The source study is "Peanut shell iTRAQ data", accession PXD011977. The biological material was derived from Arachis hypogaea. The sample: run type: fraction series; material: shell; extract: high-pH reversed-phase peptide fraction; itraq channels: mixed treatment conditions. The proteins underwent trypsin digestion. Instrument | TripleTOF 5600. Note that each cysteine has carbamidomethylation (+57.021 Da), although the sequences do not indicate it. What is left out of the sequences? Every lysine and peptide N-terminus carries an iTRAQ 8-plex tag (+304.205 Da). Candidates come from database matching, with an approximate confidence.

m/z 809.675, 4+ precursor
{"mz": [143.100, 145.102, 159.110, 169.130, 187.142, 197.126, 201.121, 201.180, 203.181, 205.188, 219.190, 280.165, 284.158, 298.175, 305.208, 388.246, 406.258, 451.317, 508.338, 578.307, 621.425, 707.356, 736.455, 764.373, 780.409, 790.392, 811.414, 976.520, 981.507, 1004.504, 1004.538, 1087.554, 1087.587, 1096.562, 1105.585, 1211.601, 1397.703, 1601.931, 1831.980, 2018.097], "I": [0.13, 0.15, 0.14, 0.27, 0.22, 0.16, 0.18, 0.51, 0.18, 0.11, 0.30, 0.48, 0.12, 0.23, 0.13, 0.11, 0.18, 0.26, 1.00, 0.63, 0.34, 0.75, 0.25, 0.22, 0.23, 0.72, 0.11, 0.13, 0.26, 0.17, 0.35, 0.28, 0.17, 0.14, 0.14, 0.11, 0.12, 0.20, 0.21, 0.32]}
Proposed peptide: TGDETPVTISVDDGIRPNASVADLGK
Probability correct: 0.90
Could also be: n/a
PTMs: only the fixed ones; Formula: C124[13C]14H231N37[15N]2O49; Matched intensity: 59%; Bond coverage: 12 of 25; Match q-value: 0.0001; Precursor neutral mass: 3234.671 Da; Order not shown by the fragments: G2-D3, T5-V7, S10-V11, G14-A22
Ions assigned: 508.338 y2 | 707.356 b4 | 790.392 b5-H2O | 578.307 b3 | 280.165 int. TPV-H2O | 621.425 y3 | 2018.097 y17 | 1087.554 b8-H2O | 451.317 y1 | 736.455 y4 | 298.175 int. TPV | 1831.980 y15 | 1601.931 y13 | 406.258 b1 | 1004.504 b7 | 1105.585 b8 | 976.520 a7